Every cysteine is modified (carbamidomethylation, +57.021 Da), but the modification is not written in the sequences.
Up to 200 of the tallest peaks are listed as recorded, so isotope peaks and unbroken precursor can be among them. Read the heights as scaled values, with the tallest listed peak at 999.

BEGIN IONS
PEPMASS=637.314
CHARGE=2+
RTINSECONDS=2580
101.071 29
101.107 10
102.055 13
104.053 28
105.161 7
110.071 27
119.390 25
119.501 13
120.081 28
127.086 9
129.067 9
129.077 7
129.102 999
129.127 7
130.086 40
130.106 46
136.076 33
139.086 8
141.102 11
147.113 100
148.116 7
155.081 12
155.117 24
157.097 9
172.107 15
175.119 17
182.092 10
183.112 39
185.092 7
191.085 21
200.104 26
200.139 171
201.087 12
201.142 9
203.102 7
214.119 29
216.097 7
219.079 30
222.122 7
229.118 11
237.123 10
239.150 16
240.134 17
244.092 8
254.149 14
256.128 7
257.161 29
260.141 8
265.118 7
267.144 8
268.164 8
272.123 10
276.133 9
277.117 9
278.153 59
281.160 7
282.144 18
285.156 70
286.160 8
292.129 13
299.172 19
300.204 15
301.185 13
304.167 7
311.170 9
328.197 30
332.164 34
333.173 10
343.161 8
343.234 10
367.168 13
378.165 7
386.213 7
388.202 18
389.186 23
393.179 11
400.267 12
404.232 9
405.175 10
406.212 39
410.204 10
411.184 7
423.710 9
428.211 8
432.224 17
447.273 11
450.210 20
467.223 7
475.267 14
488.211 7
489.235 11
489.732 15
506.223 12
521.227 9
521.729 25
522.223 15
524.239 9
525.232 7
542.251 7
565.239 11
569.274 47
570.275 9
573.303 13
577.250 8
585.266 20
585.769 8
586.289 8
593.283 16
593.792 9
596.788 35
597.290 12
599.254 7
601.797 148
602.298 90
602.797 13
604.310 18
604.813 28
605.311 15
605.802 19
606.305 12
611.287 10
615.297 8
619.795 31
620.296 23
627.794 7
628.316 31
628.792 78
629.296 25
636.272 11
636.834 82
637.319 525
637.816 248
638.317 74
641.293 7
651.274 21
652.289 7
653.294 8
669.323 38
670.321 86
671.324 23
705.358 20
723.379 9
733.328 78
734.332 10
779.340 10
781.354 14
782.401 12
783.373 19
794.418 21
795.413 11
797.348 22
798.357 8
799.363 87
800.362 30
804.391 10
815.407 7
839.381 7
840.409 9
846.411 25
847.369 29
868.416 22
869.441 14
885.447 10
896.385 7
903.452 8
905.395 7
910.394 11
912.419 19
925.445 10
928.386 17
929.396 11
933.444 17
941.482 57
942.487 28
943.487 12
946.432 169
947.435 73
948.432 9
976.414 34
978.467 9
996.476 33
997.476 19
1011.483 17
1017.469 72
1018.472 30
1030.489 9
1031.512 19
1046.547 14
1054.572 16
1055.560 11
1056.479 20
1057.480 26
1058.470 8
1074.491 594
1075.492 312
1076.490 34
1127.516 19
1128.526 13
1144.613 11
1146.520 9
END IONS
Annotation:
101.07	Q immonium
101.11	K immonium
102.06	E immonium
104.05	M immonium
120.08	F immonium
129.07	int(GA)
129.10	y1-H2O
130.09	y1-NH3
130.11	y1-H2O M+1
136.08	Y immonium
147.11	y1
148.12	y1 M+1
183.11	b2-NH3
200.14	b2
201.14	b2 M+1
237.12	int(TY-CO)
239.15	b3-H2O
240.13	b3-NH3
257.16	b3
260.14	y2-H2O
265.12	int(TY)
276.13	int(GAF)
277.12	int(FE)
278.15	y2
292.13	int(YQ)
300.20	a4
311.17	b4-NH3
328.20	b4
378.17	int(FET)
388.20	y3-H2O
389.19	y3-NH3
393.18	int(TYQ)
405.18	int(GAFE)
406.21	y3
447.27	a5
475.27	b5
489.73	b9-H2O++
569.27	y4
570.28	y4 M+1
593.28	y10-NH3++
601.80	y10++
602.30	y10++ M+1
602.80	y10++ M+2
604.31	b6
628.32	precursor-H2O++
637.32	precursor++
637.82	precursor++ M+1
638.32	precursor++ M+2
653.29	y5-NH3
670.32	y5
671.32	y5 M+1
705.36	b7
781.35	y6-H2O
799.36	y6
800.36	y6 M+1
868.42	b8
946.43	y7
947.44	y7 M+1
948.43	y7 M+2
978.47	b9-H2O
996.48	b9
997.48	b9 M+1
1017.47	y8
1018.47	y8 M+1
1056.48	y9-H2O
1074.49	y9
1075.49	y9 M+1
1076.49	y9 M+2
1127.52	b10
1128.53	b10 M+1
Matches: {"AKGAFETYQMK": "99%"}
Intensity explained: 70%
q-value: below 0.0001
Probably co-isolated: QAVENPADGAM[+15.9949]R (2+, m/z 637.79): y1 175.12, b2 200.10, b3 299.17, b4 428.21, y4 450.21, y5 565.24, y6 636.27, y7 733.33, y8 847.37, y9 976.41, y11 1146.52

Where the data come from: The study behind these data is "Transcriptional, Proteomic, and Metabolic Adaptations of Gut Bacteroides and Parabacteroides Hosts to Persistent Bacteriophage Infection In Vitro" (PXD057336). Cleavage enzyme: trypsin. The spectra come from Orbitrap Exploris 480, and fragmentation was by HCD.